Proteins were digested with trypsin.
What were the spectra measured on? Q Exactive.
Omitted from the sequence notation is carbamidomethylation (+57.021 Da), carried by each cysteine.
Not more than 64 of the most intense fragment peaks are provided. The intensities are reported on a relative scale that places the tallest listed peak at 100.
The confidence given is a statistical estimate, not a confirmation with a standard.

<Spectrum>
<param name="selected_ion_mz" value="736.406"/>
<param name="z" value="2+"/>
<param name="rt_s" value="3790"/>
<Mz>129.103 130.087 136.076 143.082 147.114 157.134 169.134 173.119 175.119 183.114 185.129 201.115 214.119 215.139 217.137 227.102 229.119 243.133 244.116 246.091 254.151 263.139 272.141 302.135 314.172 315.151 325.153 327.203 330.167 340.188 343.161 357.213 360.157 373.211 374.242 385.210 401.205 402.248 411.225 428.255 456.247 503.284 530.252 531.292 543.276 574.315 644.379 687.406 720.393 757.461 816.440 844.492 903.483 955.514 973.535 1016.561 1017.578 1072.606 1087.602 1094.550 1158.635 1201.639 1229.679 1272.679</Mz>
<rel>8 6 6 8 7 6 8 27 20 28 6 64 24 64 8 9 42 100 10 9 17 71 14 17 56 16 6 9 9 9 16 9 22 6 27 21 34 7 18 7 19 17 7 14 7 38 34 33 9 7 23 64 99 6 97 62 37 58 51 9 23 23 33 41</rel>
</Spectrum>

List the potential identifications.
LEAAALSEIAENIK [0.99]

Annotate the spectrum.
| m/z | ion |
|---|---|
| 129.103 | y1-H2O |
| 130.087 | y1-NH3 |
| 143.082 | AA internal |
| 147.114 | y1 |
| 157.134 | AL-CO internal |
| 185.129 | AL internal |
| 214.119 | AAA internal |
| 215.139 | a2 |
| 243.133 | b2 |
| 314.172 | b3 |
| 327.203 | AAAL internal |
| 330.167 | LSE internal |
| 343.161 | EAAA internal |
| 357.213 | y3-NH3 |
| 374.242 | y3 |
| 385.210 | b4 |
| 401.205 | ALSE internal |
| 428.255 | a5 |
| 456.247 | b5 |
| 503.284 | y4 |
| 574.315 | y5 |
| 687.406 | y6 |
| 816.440 | y7 |
| 903.483 | y8 |
| 1016.561 | y9 |
| 1087.602 | y10 |
| 1158.635 | y11 |
| 1229.679 | y12 |

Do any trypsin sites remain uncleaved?
Missed cleavages: none.